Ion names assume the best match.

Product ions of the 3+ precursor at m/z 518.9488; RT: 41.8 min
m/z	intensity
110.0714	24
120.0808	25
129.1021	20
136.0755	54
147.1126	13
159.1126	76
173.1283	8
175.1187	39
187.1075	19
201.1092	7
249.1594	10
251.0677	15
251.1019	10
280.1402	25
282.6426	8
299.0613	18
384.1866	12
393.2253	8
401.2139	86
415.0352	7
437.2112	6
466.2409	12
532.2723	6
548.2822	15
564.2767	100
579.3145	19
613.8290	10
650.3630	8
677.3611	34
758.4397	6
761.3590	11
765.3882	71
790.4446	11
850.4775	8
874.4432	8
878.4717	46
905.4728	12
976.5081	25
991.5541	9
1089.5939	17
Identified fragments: nothing assigned
Likeliest peptide: no confident match
Precursor neutral mass: 1553.825 Da

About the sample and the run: enzyme=trypsin. For these measurements the instrument was Orbitrap Fusion and fragmentation was done by HCD.